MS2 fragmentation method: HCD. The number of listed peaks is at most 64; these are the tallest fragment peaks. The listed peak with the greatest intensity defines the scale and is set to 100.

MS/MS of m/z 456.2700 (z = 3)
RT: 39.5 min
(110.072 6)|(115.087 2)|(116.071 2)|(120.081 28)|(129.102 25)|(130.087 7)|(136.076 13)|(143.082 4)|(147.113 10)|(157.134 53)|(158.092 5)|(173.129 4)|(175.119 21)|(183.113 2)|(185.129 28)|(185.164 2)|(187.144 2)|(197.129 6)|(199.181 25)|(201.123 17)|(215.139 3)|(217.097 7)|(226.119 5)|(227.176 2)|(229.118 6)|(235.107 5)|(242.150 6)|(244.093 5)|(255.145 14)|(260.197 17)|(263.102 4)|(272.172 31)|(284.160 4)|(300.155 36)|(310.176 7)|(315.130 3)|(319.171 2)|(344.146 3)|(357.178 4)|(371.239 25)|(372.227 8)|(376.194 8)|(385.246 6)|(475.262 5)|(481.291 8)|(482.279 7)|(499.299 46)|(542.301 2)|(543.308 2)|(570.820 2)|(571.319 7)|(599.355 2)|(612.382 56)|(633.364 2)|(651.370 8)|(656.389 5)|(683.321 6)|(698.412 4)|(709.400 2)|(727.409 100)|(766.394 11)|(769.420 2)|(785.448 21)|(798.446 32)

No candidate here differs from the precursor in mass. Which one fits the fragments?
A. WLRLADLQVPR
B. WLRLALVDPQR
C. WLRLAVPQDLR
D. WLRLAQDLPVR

A, that is, WLRLADLQVPR. Matches among the b and y ions: 7 for A, 3 for B, 3 for C and 5 for D.

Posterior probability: 99%
Fragment ions: {"int. LA-CO": 157.134, "y1-NH3": 158.092, "y1": 175.119, "int. LA": 185.129, "int. VP": 197.129, "int. DL-CO": 201.123, "int. DL": 229.118, "int. LQ": 242.150, "y2-NH3": 255.145, "y2": 272.172, "int. LAD": 300.155, "int. DLQ": 357.178, "y3": 371.239, "y4-H2O": 481.291, "y4": 499.299, "y5": 612.382, "y6-H2O": 709.400, "y6": 727.409, "y7": 798.446}